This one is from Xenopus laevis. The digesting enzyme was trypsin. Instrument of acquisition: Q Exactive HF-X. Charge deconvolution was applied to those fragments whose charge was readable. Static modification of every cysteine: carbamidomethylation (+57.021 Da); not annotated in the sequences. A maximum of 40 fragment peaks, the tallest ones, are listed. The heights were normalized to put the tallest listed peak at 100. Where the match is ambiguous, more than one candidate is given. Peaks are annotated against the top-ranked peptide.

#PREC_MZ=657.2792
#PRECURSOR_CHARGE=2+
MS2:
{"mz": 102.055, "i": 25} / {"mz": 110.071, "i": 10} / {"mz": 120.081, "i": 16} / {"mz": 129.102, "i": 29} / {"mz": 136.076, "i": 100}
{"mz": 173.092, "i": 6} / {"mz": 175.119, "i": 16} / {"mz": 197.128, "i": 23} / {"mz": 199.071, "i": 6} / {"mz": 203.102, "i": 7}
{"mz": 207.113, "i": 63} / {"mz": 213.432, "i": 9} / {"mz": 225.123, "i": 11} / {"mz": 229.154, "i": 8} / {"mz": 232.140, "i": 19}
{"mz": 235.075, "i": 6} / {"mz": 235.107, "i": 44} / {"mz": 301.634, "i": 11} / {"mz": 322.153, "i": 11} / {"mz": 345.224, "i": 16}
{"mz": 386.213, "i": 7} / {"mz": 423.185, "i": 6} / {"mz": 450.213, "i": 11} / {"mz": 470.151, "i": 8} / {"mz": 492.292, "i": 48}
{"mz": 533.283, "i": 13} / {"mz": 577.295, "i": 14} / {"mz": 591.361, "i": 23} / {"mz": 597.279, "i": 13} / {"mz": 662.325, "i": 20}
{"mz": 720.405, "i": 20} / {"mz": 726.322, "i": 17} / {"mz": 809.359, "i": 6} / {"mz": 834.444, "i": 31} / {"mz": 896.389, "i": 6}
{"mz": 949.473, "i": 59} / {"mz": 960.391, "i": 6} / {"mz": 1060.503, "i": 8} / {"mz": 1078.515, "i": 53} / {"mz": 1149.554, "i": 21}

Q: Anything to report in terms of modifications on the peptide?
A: Yes. Reportable: cyclisation to pyroglutamate on the N-terminus, oxidation on M5 and oxidation on M9.

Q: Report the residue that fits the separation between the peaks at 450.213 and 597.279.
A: For a gap of 147.066, the match is phenylalanine (F), with residue mass 147.068.

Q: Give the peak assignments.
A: {"y1 +R": 175.119, "y2 +M[Oxidation]": 322.153, "y3 +Q": 450.213, "y4 +F": 597.279, "y5 +E": 726.322, "y7 +SM[Oxidation]": 960.391, "b2 +[Gln->pyro-Glu]-QI": 225.123, "y3-CH4SO": 386.213, "y4-CH4SO": 533.283, "y5-CH4SO": 662.325, "y6-CH4SO": 809.359, "y7-CH4SO": 896.389, "b2-H2O": 207.113, "b4-H2O": 423.185, "a2": 197.128, "Imm-E": 102.055, "Imm-F": 120.081}

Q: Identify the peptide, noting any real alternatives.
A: [Gln->pyro-Glu]-QIESM[Oxidation]EFQM[Oxidation]R (prob. 0.99)

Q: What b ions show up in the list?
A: b2.

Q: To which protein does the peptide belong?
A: Apolipoprotein A-IV (apoa4.L, Q5XHD2), residues 237 to 246 (shared; other genes: 3).